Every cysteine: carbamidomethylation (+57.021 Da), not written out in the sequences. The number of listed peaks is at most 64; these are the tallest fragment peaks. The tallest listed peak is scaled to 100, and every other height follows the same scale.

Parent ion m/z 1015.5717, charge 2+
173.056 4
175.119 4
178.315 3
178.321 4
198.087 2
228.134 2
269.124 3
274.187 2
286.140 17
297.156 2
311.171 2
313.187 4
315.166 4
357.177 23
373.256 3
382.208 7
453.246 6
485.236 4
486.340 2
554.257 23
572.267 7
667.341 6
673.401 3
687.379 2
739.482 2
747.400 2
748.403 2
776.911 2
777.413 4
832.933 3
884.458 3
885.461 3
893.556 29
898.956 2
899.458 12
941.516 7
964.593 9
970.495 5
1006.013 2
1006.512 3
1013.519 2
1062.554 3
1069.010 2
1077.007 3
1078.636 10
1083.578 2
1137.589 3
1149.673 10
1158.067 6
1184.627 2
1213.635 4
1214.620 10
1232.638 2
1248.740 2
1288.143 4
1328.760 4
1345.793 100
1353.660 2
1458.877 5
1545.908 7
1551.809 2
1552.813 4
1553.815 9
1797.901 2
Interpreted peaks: 173.056 is b1 | 175.119 is y1 | 274.187 is y2 | 286.140 is b2 | 311.171 is internal GPGV | 313.187 is internal LAQ | 357.177 is b3 | 373.256 is y3 | 382.208 is internal PVAN | 453.246 is internal PVANA | 485.236 is b4 | 486.340 is y4 | 554.257 is b5-H2O | 572.267 is b5 | 667.341 is b6-H2O | 673.401 is y14++ | 739.482 is y7 | 893.556 is y9 | 964.593 is y10 | 1078.636 is y11 | 1137.589 is b11 | 1149.673 is y12 | 1248.740 is y13 | 1328.760 is y14-NH3 | 1345.793 is y14 | 1458.877 is y15 | 1545.908 is y16
Rank 1: [+43.0058]-ELAQSLPVANAPGPGVIVVR [90%]
Modifications: carbamylation on the N-terminus; Formula: C90H152N26O27; Calculated mass: 2029.1320 Da; Precursor mass error: -1.6 ppm; Explained intensity: 70%; Bond coverage: 16 of 19; Residues whose order the peaks leave open: P12-G13, P14-V16

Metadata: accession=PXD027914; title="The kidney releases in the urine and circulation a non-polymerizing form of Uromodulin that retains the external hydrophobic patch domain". The sample: organism: Homo sapiens; method: Orbitrap Fusion Lumos, trypsin digest, EThcD. The enzyme used for digestion was trypsin. Fragmentation | HCD.